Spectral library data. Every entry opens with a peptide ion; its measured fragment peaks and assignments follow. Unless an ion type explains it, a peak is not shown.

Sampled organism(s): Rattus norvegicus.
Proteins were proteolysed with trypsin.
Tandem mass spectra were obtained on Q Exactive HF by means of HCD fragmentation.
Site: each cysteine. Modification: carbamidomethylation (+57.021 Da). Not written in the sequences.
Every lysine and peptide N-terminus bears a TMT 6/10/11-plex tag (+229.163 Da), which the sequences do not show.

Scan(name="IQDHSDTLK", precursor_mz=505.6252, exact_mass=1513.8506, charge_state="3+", mzs=[110.072, 230.170, 362.205, 376.276, 405.720, 454.232, 463.237, 489.363, 499.621, 586.342, 590.408, 705.434, 792.463], intensities=[100, 75, 12, 95, 7, 9, 11, 12, 19, 29, 21, 12, 14], label=["immonium H", "intact tag", "b4 2+", "y1", "b5 2+", "b6-H2O 2+", "b6 2+", "y2", "precursor-H2O 3+", "b3", "y3", "y4", "y5"])
ID confidence: 0.99

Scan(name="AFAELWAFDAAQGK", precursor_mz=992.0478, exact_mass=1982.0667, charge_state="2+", mzs=[120.081, 230.171, 301.209, 376.277, 433.297, 448.278, 519.315, 561.356, 632.396, 648.359, 703.430, 761.440, 818.462, 919.529, 947.532, 965.530, 983.534, 1018.554, 1019.565, 1036.574, 1222.656, 1280.670, 1281.667, 1535.818], intensities=[17, 92, 37, 45, 67, 38, 36, 33, 30, 100, 79, 100, 51, 18, 44, 49, 28, 29, 32, 73, 48, 21, 26, 18], label=["immonium F", "intact tag", "b1", "y1", "y2", "b2", "b3", "y3", "y4", "b4", "y5", "b5", "y6", "a6", "b6", "y7", "precursor-NH3 2+", "b7", "b7 13C", "y8", "y9", "b9", "b9 13C", "y12"])
ID confidence: 0.99

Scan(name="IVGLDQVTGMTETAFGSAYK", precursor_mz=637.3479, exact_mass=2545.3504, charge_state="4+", mzs=[101.072, 102.056, 104.053, 120.081, 136.076, 159.077, 230.171, 231.097, 244.094, 286.141, 290.116, 343.255, 376.276, 442.323, 499.345, 539.340, 610.375, 612.430, 697.410, 727.457, 736.413, 754.431, 855.515, 883.489, 901.501, 954.582, 972.539, 1073.579, 1112.649], intensities=[14, 7, 12, 69, 23, 6, 32, 7, 16, 7, 7, 12, 78, 18, 29, 100, 32, 44, 22, 42, 7, 49, 69, 6, 25, 16, 11, 9, 6], label=["immonium Q", "immonium E", "immonium M", "immonium F", "immonium Y", "internal TG", "intact tag", "internal TE", "internal DQ", "internal GLD", "internal TGM", "b1", "y1", "b2", "b3", "y2", "y3", "b4", "y4", "b5", "y5-H2O", "y5", "b6", "y6-H2O", "y6", "b7", "y7", "y8", "b9"])
ID confidence: 0.99